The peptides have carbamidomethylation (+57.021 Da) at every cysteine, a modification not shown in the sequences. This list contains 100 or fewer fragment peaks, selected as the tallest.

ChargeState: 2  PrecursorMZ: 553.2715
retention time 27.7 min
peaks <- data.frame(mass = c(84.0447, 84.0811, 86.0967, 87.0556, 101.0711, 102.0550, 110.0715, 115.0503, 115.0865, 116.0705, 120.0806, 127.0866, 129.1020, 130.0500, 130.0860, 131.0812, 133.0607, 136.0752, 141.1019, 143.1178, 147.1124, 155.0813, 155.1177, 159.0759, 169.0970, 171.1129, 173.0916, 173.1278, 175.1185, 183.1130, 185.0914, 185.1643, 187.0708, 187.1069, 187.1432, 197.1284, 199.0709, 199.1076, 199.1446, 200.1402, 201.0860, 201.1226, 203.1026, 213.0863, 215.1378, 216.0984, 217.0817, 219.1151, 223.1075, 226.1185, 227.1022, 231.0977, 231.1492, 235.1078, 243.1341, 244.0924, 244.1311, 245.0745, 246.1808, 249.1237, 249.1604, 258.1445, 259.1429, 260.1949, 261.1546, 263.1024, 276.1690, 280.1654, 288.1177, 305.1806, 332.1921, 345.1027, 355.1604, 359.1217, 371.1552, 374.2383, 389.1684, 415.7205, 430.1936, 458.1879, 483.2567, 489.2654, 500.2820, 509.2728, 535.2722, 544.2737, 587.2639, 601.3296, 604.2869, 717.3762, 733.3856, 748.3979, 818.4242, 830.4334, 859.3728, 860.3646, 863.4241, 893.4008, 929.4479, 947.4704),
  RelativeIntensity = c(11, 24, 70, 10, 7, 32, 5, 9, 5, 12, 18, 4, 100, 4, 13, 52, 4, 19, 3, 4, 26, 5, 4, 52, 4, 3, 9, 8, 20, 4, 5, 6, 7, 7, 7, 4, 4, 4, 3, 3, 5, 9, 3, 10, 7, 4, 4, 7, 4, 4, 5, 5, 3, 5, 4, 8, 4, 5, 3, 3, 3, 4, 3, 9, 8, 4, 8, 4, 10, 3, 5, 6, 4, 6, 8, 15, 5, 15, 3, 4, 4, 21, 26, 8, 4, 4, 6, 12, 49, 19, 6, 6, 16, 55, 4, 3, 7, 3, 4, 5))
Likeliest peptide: SAETLDDNIK
Conf.: almost certain, 99%
Competing matches: nothing close
Formula: C45H76N12O20
Precursor mass error: -1.3 ppm
Intensity explained: 52%
Measured neutral mass: 1104.528 Da
Residues the ladder does not order: S1-A2
Fragment annotation: 84.0447 [imm E-H2O], 84.0811 [imm K-NH3], 86.0967 [imm L/I], 87.0556 [imm N], 102.0550 [imm E], 129.1020 [y1-H2O], 130.0860 [y1-NH3], 131.0812 [a2], 147.1124 [y1], 159.0759 [b2], 260.1949 [y2], 288.1177 [b3], 345.1027 [DDN internal], 371.1552 [b4-H2O], 374.2383 [y3], 389.1684 [b4], 458.1879 [LDDN internal], 489.2654 [y4], 587.2639 [y5-NH3], 604.2869 [y5], 717.3762 [y6], 818.4242 [y7], 929.4479 [y8-H2O], 947.4704 [y8]

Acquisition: Proteolysis: trypsin. Note that the data were acquired on Q Exactive Plus with HCD fragmentation.